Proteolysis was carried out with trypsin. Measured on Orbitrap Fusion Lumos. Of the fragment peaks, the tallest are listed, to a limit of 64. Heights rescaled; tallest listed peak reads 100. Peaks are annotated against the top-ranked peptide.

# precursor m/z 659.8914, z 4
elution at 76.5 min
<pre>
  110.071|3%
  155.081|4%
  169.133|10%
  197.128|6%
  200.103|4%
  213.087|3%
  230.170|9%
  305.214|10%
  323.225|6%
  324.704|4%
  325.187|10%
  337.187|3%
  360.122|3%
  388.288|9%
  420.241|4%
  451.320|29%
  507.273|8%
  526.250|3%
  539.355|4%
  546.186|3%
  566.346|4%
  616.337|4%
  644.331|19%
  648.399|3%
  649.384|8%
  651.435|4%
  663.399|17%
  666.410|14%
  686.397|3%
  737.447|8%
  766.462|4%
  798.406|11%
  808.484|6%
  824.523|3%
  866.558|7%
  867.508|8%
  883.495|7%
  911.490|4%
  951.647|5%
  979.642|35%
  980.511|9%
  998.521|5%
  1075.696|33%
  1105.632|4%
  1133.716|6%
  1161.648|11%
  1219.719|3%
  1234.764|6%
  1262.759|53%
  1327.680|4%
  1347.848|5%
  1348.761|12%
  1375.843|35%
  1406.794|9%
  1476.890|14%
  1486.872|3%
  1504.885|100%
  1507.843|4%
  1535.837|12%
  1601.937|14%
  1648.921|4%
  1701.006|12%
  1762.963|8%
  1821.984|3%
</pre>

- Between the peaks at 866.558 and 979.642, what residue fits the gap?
  That is a gap of 113.084, so it matches leucine or isoleucine (L/I) (residue mass 113.084).

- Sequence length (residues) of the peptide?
  16 amino acid residues.

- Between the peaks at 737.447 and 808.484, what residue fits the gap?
  The difference is 71.037, which corresponds to alanine (A), residue mass 71.037.

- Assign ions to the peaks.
  y1 at 451.32, y3 at 666.41, y4 at 737.45, y5 at 808.48, b2 at 866.56, b3 at 979.64, b5 at 1133.72, b6 at 1262.76, b7 at 1375.84, b8 at 1504.89, b9 at 1601.94, b10 at 1701.01, y3-H2O at 648.40, y3-NH3 at 649.38, y3-H2O++ at 324.70, b8-H2O at 1486.87, a3 at 951.65, a6 at 1234.76, a7 at 1347.85, a8 at 1476.89, int. PG at 155.08, int. PV-CO at 169.13, int. PV at 197.13, int. QA at 200.10, int. PVQ at 325.19, int. PGELE at 526.25, whole tag at 305.21

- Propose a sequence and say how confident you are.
  (tmtpro)-EK(tmtpro)LPGELEPVQAAQSK(tmtpro) (99%)

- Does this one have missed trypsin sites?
  1, C-terminal to K2.

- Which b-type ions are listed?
  b2, b3, b5, b6, b7, b8, b9 and b10.

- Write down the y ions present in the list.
  y1, y3, y4 and y5.